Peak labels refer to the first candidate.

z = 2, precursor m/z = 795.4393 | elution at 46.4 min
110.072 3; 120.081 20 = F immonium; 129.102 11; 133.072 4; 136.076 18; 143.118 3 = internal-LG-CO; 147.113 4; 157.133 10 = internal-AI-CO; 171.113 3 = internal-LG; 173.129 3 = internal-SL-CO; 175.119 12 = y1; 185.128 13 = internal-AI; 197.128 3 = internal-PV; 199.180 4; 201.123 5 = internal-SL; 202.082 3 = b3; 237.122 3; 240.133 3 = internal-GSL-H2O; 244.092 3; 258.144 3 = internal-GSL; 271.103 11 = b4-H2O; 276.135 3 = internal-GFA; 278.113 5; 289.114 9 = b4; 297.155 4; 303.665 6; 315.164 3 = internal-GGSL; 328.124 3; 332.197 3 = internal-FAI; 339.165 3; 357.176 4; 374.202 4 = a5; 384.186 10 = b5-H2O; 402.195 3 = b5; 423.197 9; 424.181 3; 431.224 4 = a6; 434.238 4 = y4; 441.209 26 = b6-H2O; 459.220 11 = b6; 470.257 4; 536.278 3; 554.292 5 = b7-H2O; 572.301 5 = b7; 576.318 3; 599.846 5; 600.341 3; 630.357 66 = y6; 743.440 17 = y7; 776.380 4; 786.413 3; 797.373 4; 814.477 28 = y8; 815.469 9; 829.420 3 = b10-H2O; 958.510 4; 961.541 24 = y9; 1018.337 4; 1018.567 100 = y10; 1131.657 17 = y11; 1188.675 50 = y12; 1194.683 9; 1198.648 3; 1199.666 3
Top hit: SGGSLGIGFAIPVSTAR
Estimated confidence: 99%
Modified residues: none
Chemical formula: C70H116N20O22
Monoisotopic mass: 1588.8573 Da
Intensity explained: 77%
Cleavages seen: 11 of 16
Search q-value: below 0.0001
Measured neutral mass: 1588.864 Da
Order not fixed by the main ion series: S1-G3, P12-V13, S14-A16

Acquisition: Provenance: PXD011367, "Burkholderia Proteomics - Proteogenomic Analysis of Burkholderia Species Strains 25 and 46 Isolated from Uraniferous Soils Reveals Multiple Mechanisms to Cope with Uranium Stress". The sample was taken from Burkholderia sp. H5.7(2011). Recorded for this sample: strain: SRS-46; genome: SAMN08567954; material: cells; treatment: uranyl nitrate; dose: 1000 µM uranium; time: 1 day; medium: 4 M medium with 0.04% yeast extract. Digestion protease: trypsin. Data acquired on Q Exactive.